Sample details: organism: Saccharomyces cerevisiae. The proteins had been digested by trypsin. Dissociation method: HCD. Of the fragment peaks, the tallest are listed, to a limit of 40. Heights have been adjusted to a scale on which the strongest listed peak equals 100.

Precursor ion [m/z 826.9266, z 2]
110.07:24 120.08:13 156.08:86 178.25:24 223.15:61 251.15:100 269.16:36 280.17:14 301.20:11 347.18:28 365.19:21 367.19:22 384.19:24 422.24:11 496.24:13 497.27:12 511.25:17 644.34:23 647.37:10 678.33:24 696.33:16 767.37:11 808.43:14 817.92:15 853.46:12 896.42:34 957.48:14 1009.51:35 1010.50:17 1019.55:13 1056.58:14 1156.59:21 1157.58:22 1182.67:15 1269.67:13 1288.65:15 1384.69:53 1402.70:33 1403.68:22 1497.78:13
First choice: HLNMTVAELFLDIH
How sure: 99%
Not ruled out: none in contention
Modified residues: none; Chemical formula: C75H117N19O21S; Monoisotopic mass: 1651.8392 Da; Mass error: -0.3 ppm; Matched intensity: 75%; Bonds covered: 10 of 13; Peptide ends: one end was not made by the enzyme; Stretches of unproven order: H1-L2, V6-E8
Assigned peaks:
156.08: y1
269.16: y2
384.19: y3
497.27: y4
644.34: y5
1056.58: y9
1288.65: y11
1402.70: y12
251.15: b2
365.19: b3
496.24: b4
896.42: b8
1009.51: b9
1156.59: b10
1269.67: b11
1384.69: b12
1497.78: b13
347.18: b3-H2O
678.33: b6-H2O
223.15: a2
817.92: parent-H2O++
110.07: Imm-H
120.08: Imm-F
1157.58: b10 isotope